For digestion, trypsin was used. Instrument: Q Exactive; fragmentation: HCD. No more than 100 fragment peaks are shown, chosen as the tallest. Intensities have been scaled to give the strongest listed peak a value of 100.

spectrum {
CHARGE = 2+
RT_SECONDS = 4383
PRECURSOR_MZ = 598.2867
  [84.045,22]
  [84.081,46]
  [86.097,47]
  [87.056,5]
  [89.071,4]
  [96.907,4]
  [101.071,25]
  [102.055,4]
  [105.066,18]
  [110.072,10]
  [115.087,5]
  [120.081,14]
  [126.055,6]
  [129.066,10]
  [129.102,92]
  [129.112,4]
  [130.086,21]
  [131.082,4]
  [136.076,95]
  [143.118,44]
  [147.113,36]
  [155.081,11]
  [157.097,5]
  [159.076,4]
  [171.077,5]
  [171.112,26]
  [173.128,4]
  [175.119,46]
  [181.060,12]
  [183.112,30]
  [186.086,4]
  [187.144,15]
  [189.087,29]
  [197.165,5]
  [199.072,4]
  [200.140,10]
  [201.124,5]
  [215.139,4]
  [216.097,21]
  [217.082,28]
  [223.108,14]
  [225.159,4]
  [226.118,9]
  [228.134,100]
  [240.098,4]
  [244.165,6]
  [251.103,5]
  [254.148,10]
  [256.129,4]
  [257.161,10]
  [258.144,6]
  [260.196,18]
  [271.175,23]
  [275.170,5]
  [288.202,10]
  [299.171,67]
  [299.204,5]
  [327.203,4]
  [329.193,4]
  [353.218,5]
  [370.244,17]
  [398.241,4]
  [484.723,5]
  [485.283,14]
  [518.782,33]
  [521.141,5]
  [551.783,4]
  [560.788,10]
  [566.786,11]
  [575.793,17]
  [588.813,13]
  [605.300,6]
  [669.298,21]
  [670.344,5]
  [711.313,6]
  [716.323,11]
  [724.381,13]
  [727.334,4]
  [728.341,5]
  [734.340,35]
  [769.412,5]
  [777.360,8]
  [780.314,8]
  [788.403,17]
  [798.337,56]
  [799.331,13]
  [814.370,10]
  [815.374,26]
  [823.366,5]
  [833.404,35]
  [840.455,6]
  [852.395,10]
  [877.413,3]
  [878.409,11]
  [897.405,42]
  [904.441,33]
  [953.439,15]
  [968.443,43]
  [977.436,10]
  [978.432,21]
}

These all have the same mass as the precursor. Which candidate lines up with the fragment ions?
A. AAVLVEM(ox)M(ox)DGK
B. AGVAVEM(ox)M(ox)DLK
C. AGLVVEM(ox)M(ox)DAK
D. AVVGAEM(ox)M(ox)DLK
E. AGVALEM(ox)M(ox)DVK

Select B (AGVAVEM(ox)M(ox)DLK). Matching b and y ions: 2 for A, 11 for B, 3 for C, 7 for D and 7 for E.

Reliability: high, 99%
Peak labels: 84.045 immonium E-H2O; 84.081 immonium K-NH3; 86.097 immonium L/I; 101.071 a_2; 102.055 immonium E; 129.066 b_2; 129.102 y_1-H2O; 130.086 y_1-NH3; 147.113 y_1; 200.140 a_3; 228.134 b_3; 260.196 y_2; 271.175 a_4; 299.171 b_4; 327.203 int(GVAV); 370.244 a_5; 398.241 b_5; 484.723 y_8^2; 605.300 y_5-CH4SO; 669.298 y_5; 734.340 y_6-CH4SO; 798.337 y_6; 833.404 y_7-CH4SO; 897.405 y_7; 904.441 y_8-CH4SO; 968.443 y_8